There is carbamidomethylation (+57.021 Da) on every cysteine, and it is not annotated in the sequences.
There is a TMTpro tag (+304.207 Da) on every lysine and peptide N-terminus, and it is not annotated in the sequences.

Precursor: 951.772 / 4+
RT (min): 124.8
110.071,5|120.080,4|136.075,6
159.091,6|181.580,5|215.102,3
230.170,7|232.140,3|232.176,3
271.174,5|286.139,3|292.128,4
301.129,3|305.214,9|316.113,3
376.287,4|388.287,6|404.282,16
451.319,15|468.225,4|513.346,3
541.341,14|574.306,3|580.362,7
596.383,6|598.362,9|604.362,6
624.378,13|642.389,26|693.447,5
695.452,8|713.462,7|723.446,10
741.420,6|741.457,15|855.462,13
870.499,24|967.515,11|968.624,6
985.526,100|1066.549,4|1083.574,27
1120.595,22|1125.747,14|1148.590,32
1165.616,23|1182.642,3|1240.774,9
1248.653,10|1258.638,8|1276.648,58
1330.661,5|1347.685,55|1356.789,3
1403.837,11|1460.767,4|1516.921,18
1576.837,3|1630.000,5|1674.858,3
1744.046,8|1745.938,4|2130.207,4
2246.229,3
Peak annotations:
451.319	y1 +K
580.362	y2 +E
693.447	y3 +L
1125.747	y4 +K
1240.774	y5 +D
1403.837	y6 +Y
1516.921	y7 +L
1630.000	y8 +I
1744.046	y9 +N
2130.207	y12 +AEW
404.282	b1 +V
541.341	b2 +H
271.174	b2²⁺
642.389	b3 +T
741.457	b4 +V
870.499	b5 +E
985.526	b6 +D
1148.590	b7 +Y
1276.648	b8 +Q
1347.685	b9 +A
1460.767	b10 +I
1674.858	b12 +VD
624.378	b3-H2O
723.446	b4-H2O
967.515	b6-H2O
1258.638	b8-H2O
1330.661	b9-NH3
376.287	a1
513.346	a2
713.462	a4
1120.595	a7
1248.653	a8
215.102	internal-VD
286.139	internal-VDA
292.128	internal-YQ
301.129	internal-WN
316.113	internal-DAE
110.071	imm H
136.075	imm Y
159.091	imm W
305.214	cleaved tag
Proposed peptide: VHTVEDYQAIVDAEWNILYDKLEK [0.99]
Modifications: only the fixed ones; Calculated monoisotopic mass: 3803.0603 Da; Explained intensity: 79%; Bonds covered: 20 of 23; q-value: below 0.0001; From protein: T-complex protein 1 subunit eta (Cct7, P80313); Taxon: Mus musculus; Measured neutral mass: 3803.059 Da

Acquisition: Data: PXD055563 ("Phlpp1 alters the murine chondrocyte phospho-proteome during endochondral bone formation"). The sample is from Mus musculus. Conditions of this sample: material: chondrocytes; extract: total protein (unenriched); fraction: 06. Digestion of the proteins employed trypsin. Source instrument: Orbitrap Fusion Lumos.